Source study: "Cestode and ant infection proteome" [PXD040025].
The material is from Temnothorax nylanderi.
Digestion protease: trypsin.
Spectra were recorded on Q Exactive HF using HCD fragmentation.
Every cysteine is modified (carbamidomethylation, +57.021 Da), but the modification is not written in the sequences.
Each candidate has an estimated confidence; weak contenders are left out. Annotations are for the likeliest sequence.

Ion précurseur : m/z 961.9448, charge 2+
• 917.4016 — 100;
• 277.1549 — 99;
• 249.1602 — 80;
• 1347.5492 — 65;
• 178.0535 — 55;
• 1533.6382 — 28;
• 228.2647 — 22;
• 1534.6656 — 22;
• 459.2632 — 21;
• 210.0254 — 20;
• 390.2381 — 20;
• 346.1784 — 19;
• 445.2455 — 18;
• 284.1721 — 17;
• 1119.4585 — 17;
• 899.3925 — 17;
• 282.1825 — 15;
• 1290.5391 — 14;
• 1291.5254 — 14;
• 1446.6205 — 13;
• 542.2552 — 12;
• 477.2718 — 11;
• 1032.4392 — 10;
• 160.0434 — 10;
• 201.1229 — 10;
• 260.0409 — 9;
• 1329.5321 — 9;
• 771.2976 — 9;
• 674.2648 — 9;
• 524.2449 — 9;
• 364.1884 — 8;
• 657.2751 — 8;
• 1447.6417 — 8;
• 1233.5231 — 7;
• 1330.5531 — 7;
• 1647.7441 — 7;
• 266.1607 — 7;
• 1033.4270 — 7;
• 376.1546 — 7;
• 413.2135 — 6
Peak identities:
y2: 284.1721
y3: 413.2135
y4: 542.2552
y5: 657.2751
y7: 917.4016
y8: 1032.4392
y9: 1119.4585
y10: 1233.5231
y11: 1290.5391
y12: 1347.5492
y12++: 674.2648
y13: 1446.6205
y14: 1533.6382
b2: 277.1549
b3: 390.2381
b4: 477.2718
y2-H2O: 266.1607
y4-H2O: 524.2449
y7-H2O: 899.3925
y12-H2O: 1329.5321
b4-H2O: 459.2632
a2: 249.1602
int. LS: 201.1229
int. YLS-H2O: 346.1784
int. YLS: 364.1884
int. PYDEEH: 771.2976
Putative IDs:
1. IYLSVGGNSDPYDEEHK, probability 0.99
Calculated monoisotopic mass: 1921.8694 Da
Mass error: +2.9 ppm
Intensity explained: 74%
Bonds covered: 13 of 16
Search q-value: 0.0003
Observed mass: 1921.875 Da
Order taken from the database: I1-Y2, P11-Y12, H16-K17